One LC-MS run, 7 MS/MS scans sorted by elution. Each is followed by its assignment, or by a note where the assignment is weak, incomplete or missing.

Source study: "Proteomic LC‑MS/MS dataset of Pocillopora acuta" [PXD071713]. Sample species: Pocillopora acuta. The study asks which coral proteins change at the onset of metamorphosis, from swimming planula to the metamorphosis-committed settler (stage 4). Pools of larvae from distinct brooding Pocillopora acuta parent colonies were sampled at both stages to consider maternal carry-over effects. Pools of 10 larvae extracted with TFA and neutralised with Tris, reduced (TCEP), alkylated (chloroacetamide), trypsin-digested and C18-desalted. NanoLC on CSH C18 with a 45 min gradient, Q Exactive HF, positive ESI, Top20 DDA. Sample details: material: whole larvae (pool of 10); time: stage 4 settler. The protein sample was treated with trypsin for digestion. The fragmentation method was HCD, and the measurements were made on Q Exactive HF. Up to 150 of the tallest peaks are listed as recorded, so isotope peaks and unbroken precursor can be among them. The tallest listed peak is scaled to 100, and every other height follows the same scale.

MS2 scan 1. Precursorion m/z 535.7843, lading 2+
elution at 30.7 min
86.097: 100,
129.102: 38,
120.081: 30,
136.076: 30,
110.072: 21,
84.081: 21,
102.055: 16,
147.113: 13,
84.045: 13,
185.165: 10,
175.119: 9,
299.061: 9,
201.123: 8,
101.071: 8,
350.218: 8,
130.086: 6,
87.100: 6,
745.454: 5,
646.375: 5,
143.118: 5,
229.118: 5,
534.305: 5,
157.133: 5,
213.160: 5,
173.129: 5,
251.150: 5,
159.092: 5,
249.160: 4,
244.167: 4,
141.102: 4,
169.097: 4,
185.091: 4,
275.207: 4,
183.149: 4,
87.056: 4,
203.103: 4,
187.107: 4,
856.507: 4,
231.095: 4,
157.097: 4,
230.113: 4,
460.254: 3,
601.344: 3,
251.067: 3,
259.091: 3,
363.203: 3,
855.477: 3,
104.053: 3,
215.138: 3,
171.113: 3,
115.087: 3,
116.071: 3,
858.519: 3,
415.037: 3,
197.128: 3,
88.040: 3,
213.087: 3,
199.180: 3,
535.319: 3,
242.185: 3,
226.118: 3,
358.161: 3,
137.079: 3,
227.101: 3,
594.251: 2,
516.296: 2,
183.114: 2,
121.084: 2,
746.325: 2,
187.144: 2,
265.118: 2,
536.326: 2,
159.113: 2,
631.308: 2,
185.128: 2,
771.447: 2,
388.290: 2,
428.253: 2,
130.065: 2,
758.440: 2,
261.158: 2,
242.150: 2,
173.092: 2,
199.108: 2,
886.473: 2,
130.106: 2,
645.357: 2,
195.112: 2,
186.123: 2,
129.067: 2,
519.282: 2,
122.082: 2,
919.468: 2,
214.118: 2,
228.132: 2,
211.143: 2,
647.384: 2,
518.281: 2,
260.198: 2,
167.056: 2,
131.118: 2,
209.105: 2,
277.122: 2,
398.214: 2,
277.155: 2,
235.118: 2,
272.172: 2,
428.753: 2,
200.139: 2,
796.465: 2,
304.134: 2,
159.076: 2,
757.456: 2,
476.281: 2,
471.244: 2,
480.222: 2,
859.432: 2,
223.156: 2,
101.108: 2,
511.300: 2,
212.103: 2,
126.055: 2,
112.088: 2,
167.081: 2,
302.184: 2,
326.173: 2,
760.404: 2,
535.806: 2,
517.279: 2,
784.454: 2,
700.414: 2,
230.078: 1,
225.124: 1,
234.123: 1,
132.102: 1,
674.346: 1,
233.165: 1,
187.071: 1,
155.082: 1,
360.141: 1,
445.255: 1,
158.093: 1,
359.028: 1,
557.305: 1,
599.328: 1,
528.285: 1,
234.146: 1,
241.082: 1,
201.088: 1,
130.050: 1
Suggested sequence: unidentified

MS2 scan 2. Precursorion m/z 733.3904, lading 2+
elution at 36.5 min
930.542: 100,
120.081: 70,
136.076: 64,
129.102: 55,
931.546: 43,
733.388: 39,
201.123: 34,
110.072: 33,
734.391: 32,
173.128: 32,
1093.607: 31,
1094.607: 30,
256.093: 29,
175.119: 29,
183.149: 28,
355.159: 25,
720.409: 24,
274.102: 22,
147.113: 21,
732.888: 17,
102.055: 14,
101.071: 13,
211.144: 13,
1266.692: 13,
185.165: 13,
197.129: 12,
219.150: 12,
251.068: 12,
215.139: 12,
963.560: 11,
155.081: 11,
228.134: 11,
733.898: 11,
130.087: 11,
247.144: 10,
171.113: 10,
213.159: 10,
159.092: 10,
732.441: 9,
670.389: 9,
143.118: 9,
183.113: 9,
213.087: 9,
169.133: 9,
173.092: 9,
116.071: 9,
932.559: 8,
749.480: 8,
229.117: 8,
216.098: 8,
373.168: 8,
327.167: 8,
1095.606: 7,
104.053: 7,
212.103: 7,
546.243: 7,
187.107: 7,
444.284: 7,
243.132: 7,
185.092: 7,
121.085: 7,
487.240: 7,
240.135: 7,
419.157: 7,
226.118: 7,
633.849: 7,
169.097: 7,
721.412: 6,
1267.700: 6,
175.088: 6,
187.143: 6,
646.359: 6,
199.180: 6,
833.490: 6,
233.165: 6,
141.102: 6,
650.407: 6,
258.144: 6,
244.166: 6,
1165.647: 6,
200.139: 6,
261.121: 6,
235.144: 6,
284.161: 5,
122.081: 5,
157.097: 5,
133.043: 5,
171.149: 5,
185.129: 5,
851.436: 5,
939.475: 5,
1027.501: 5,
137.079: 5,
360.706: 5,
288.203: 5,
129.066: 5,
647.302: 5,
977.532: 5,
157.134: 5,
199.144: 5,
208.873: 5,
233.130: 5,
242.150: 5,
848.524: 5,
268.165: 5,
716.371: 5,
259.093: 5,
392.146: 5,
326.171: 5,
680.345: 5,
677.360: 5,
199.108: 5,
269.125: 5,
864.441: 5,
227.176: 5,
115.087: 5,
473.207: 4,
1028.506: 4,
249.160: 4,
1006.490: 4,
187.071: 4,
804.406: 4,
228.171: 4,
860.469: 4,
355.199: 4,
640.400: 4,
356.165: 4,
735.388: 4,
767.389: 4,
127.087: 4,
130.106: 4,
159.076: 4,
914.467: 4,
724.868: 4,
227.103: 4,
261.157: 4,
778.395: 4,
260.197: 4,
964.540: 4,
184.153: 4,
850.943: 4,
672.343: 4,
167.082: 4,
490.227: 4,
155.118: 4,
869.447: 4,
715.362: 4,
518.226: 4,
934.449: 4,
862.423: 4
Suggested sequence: DGTVYPLPSVVYR
Match probability: 90%
Other possibilities: -
Matched intensity: 29%
Peak identities: 175.119 y(1); 720.409 y(6); 360.706 y(6)++; 833.490 y(7); 930.542 y(8); 1093.607 y(9); 274.102 b(3); 256.093 b(3)-H2O; 355.159 b(4)-H2O; 518.226 b(5)-H2O; 733.388 parent++; 240.135 int(GTV-H2O); 258.144 int(GTV); 284.161 int(PSV); 136.076 immonium Y; 137.079 immonium Y isotope; 356.165 b(4)-H2O isotope; 721.412 y(6) isotope; 931.546 y(8) isotope
Apparently also in the isolation window: TVTAMDVVYALKR, charge 2, m/z 733.91; its peaks: 201.123 b(2); 963.560 y(8); 1094.607 y(9); 1165.647 y(10); 1266.692 y(11)

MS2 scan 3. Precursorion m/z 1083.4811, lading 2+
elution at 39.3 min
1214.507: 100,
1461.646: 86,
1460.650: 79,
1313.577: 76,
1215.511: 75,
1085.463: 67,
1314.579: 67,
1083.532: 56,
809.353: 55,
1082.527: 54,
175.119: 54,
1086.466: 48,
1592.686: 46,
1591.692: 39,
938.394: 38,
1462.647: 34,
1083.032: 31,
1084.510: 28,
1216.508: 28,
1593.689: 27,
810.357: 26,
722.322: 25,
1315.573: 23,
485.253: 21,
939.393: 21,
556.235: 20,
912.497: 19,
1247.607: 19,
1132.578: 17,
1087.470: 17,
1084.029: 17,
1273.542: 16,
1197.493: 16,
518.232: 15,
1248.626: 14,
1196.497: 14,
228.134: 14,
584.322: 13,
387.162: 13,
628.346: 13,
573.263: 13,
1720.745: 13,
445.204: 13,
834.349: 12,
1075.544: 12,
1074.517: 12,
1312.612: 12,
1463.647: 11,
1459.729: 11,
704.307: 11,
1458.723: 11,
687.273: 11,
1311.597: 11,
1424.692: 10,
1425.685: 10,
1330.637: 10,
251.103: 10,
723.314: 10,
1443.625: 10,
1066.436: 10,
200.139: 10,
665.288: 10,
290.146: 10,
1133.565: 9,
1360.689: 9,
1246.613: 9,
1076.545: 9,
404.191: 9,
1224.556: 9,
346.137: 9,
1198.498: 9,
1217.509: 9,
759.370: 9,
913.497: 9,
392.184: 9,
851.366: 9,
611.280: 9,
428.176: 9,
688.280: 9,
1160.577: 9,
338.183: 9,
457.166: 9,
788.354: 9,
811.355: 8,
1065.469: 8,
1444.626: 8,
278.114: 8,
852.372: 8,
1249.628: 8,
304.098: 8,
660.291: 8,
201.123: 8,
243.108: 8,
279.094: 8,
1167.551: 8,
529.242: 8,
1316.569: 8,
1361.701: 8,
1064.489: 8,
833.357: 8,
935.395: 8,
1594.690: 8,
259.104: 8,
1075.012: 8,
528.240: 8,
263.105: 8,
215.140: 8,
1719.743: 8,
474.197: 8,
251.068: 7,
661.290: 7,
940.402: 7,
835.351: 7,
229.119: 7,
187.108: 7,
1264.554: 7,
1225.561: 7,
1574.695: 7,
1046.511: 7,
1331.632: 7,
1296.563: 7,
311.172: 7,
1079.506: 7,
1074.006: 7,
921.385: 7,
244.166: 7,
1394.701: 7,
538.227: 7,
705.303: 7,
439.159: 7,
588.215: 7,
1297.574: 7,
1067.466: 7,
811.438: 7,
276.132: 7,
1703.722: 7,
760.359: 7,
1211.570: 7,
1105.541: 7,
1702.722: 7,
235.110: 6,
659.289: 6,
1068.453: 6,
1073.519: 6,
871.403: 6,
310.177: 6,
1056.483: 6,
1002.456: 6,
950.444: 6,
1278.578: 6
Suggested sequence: no reliable match

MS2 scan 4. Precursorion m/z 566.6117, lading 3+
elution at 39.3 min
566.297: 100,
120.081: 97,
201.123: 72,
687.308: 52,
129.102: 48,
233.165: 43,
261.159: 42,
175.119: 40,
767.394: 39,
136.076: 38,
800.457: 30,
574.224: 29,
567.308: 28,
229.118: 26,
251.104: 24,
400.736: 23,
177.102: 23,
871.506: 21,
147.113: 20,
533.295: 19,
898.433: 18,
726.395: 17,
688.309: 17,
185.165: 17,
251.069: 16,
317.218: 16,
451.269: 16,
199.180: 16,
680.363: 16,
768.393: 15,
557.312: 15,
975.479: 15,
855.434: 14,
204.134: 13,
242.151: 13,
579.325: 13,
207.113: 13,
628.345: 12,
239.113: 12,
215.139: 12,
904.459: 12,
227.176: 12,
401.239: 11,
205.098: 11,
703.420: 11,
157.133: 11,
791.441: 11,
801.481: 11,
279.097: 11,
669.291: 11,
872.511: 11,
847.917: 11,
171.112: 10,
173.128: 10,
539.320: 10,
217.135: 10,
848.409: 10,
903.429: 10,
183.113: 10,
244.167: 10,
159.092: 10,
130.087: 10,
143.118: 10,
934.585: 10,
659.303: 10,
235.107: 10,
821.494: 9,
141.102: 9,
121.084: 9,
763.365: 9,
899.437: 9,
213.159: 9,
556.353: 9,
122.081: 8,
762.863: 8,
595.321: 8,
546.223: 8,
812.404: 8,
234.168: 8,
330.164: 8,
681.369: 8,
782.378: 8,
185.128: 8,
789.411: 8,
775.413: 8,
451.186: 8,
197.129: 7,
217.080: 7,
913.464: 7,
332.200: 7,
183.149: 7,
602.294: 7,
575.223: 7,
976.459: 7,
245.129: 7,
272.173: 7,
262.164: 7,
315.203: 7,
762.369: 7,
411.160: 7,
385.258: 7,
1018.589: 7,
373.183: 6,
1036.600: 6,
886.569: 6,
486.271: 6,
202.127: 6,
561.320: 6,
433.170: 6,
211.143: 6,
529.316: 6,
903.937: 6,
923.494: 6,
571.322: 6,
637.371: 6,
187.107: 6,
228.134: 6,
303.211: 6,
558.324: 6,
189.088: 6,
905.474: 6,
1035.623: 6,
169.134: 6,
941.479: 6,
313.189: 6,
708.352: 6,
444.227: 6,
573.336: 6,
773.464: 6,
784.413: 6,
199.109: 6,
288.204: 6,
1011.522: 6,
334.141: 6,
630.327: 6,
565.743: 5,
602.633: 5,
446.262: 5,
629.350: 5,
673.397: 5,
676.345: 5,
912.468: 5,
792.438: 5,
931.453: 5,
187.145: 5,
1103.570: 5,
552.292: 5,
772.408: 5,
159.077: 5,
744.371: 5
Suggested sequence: THGDYLLMSFSEIGK
Match probability: 99%
Other possibilities: -
Matched intensity: 28%
Peak identities: 147.113 y(1); 204.134 y(2); 317.218 y(3); 446.262 y(4); 533.295 y(5); 680.363 y(6); 767.394 y(7); 898.433 y(8); 1011.522 y(9); 239.113 b(2); 411.160 b(4); 574.224 b(5); 687.308 b(6); 129.102 y(1)-H2O; 130.087 y(1)-NH3; 187.107 y(2)-NH3; 669.291 b(6)-H2O; 782.378 b(7)-H2O; 330.164 int(SEI); 120.081 immonium F; 136.076 immonium Y; 121.084 immonium F isotope; 575.223 b(5) isotope; 681.369 y(6) isotope; 688.309 b(6) isotope; 768.393 y(7) isotope; 899.437 y(8) isotope

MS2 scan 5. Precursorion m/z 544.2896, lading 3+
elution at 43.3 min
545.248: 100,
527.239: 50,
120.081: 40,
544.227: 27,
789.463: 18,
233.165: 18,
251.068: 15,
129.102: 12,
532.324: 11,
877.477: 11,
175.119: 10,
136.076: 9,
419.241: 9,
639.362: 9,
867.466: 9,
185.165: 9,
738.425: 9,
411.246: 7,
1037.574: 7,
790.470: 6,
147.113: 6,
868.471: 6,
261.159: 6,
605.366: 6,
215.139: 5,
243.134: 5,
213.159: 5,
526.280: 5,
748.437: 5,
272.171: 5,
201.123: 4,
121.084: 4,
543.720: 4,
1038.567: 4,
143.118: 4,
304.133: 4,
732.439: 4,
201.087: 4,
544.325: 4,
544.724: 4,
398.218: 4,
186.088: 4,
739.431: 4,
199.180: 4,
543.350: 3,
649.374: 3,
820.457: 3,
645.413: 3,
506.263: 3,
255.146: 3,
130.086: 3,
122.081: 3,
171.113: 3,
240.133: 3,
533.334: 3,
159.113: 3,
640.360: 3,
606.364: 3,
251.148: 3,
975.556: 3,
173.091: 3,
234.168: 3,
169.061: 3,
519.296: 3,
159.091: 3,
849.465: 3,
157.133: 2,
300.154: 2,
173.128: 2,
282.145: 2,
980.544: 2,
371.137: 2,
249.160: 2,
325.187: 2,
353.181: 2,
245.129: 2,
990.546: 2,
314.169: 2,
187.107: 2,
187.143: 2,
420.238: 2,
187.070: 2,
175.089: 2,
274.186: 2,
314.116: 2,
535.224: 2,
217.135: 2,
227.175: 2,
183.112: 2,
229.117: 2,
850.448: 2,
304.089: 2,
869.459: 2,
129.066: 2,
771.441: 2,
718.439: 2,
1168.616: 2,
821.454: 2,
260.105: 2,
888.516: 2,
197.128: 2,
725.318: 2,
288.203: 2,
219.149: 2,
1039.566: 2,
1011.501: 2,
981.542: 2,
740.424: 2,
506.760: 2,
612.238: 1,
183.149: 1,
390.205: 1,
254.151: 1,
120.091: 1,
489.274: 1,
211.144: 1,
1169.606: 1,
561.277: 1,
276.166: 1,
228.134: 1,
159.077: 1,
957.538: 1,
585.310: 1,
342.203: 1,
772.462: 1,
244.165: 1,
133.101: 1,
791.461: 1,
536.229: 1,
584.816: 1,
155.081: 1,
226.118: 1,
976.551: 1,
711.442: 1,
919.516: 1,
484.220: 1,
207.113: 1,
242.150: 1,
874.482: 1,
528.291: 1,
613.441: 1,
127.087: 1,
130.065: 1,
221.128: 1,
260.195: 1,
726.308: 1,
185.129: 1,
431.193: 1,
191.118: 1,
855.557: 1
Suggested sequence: GPSRQTSSPITSRTR
Match probability: 40%
Other possibilities: -
Peak identities: 175.119 y(1); 276.166 y(2); 519.296 y(4); 155.081 b(2); 398.218 b(4); 526.280 b(5); 314.169 b(6)++; 506.263 b(10)++; 251.148 y(4)-H2O++; 127.087 a(2); 506.760 b(10)++ isotope
Apparently also in the isolation window: FLEAMGLEVLDHVR, charge 3, m/z 543.62; its peaks: 261.159 b(2); 274.186 y(2); 390.205 b(3); 411.246 y(3); 639.362 y(5); 738.425 y(6); 867.466 y(7); 1037.574 y(9); 1168.616 y(10)

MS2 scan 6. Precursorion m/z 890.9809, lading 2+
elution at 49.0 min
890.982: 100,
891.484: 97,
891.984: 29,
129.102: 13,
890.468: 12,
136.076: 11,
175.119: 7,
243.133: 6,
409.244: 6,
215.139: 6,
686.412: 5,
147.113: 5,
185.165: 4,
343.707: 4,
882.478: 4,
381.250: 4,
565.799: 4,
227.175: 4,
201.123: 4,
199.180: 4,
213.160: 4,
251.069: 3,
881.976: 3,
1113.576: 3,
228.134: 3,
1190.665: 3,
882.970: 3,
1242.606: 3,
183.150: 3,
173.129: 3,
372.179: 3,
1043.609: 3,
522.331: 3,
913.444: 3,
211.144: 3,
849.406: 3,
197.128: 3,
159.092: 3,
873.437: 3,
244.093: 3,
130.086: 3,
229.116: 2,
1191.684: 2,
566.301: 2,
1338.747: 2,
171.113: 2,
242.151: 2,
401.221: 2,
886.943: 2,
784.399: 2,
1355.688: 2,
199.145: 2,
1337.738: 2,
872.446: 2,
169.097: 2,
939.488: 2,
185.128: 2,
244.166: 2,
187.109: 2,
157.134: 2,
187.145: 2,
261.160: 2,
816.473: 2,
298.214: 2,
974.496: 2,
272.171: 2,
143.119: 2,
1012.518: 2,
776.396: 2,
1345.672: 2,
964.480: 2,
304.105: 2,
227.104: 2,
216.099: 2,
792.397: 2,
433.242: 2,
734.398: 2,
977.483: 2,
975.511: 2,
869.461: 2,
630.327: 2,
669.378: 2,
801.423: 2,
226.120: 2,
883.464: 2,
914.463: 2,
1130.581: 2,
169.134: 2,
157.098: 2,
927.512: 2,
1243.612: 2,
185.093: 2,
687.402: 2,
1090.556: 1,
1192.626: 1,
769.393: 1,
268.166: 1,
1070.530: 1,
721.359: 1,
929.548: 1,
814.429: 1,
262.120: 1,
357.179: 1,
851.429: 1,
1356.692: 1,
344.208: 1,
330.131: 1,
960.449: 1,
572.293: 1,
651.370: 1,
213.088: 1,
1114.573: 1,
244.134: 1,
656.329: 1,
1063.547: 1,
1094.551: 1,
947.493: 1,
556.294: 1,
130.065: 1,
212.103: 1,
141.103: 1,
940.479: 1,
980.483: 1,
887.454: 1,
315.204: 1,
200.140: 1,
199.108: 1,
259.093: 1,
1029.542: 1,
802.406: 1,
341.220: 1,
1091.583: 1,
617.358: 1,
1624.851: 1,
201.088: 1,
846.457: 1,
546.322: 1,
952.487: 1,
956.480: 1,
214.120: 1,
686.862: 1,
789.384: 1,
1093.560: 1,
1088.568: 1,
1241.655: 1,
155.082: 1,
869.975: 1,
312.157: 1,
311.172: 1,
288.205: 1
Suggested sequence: [Gln->pyro-Glu]-QIAILETVEDIQNRR
Match probability: 80%
Other possibilities: -
Peak identities: 175.119 y(1); 686.412 y(5); 801.423 y(6); 1029.542 y(8); 1130.581 y(9); 565.799 y(9)++; 630.327 y(10)++; 686.862 y(11)++; 409.244 b(4); 522.331 b(5); 651.370 b(6); 556.294 y(4)-NH3; 669.378 y(5)-NH3; 784.399 y(6)-NH3; 913.444 y(7)-NH3; 1012.518 y(8)-NH3; 1113.576 y(9)-NH3; 1242.606 y(10)-NH3; 1355.688 y(11)-NH3; 734.398 b(7)-H2O; 197.128 a(2); 268.166 a(3); 381.250 a(4); 881.976 parent-H2O++; 882.478 parent-NH3++; 890.982 parent++; 298.214 int(IAI); 357.179 int(DIQ); 566.301 y(9)++ isotope; 891.484 parent++ isotope; 891.984 parent++ 2nd isotope; 1114.573 y(9)-NH3 isotope; 1243.612 y(10)-NH3 isotope; 1356.692 y(11)-NH3 isotope

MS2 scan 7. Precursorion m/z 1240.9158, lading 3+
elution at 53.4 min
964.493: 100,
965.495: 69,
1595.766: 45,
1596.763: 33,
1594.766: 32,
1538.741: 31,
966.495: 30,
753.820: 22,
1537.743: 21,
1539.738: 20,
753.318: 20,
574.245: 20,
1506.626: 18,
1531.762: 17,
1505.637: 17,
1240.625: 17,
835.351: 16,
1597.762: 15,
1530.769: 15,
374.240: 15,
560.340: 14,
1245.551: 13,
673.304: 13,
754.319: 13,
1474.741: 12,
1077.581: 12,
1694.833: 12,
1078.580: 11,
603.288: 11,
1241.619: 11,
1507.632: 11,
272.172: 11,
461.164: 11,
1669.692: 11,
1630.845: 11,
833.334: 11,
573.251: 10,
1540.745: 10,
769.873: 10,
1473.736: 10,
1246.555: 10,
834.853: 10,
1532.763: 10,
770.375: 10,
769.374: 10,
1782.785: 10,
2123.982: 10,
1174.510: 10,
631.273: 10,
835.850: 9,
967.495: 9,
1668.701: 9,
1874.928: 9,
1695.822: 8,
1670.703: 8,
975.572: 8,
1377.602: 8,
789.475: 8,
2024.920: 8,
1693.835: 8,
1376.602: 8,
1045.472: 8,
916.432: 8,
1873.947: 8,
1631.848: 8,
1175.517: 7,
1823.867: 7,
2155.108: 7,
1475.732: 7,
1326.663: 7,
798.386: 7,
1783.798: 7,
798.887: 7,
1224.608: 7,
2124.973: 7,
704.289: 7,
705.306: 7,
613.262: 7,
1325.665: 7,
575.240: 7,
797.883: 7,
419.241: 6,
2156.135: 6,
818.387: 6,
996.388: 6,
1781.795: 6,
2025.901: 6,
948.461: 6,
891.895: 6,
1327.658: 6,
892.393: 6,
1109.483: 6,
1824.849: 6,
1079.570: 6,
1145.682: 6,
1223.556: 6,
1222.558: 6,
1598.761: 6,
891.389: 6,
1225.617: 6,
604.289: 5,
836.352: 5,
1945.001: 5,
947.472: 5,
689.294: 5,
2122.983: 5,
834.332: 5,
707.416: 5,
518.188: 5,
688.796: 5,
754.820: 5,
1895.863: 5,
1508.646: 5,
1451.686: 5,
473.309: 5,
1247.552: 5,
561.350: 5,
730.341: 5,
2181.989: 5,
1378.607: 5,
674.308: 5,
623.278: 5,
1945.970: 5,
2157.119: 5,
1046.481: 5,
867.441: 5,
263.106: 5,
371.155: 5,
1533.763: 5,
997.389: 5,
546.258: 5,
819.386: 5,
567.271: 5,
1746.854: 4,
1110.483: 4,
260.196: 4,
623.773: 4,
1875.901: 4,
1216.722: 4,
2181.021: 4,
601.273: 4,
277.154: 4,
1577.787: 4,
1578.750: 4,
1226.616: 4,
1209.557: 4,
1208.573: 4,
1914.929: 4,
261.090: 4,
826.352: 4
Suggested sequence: unidentified